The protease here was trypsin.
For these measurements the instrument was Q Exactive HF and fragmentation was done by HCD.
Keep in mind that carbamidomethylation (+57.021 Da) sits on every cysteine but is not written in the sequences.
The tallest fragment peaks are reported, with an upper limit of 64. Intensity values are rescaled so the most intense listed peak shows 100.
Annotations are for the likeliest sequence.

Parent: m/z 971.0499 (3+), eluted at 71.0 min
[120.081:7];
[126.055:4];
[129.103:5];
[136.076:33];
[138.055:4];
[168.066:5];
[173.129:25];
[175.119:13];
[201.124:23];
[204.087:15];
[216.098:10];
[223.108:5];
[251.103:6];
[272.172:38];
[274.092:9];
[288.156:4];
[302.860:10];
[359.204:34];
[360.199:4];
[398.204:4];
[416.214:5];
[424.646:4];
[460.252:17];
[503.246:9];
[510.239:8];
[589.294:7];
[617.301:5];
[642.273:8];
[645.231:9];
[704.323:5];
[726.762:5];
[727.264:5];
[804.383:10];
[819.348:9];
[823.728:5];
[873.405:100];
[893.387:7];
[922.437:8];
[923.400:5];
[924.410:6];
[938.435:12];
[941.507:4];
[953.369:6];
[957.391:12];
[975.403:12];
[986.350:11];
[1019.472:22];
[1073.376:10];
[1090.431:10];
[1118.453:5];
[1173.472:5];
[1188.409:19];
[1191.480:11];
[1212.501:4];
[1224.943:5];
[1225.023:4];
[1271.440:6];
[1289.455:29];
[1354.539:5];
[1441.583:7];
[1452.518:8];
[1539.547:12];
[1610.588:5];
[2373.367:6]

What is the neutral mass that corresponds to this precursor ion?
The expression (m/z − 1.00728) × 3 evaluates to 2910.128 Da.

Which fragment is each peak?
175.12 is y1+ +R, 272.17 is y2+ +P, 359.20 is y3+ +S, 460.25 is y4+ +T, 589.29 is y5+ +E, 704.32 is y6+ +D, 819.35 is y7+ +D, 986.35 is y8+ +S[+79.9663], 1073.38 is y9+ +S, 1188.41 is y10+ +D, 1289.46 is y11+ +T, 645.23 is y11++, 1452.52 is y12+ +Y, 726.76 is y12++, 1539.55 is y13+ +S, 1610.59 is y14+ +A, 201.12 is b2+ +SI, 288.16 is b3+ +S, 416.21 is b4+ +Q, 503.25 is b5+ +S, 893.39 is b9+, 975.40 is y9-H3PO4+, 1090.43 is y10-H3PO4+, 1191.48 is y11-H3PO4+, 1271.44 is y11-H2O+, 1354.54 is y12-H3PO4+, 398.20 is b4-H2O+, 1212.50 is b12-H2O+, 173.13 is a2+, 216.10 is internal-SQ, 223.11 is internal-SY-CO, 251.10 is internal-SY, 136.08 is imm Y, 727.26 is y12++ isotope

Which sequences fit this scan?
SISQSSTDSYSSAASYTDSS[+79.9663]DDETSPR
Match probability: 95%
Close rivals: SISQSSTDSYSSAASYTDS[+79.9663]SDDETSPR (5%)
Same sequence; the site is what is uncertain.

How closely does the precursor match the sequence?
Expected m/z 971.0473; deviation +2.7 ppm.

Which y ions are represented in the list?
y1, y2, y3, y4, y5, y6, y7, y8, y9, y10, y11, y12, y13 and y14.

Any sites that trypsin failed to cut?
No.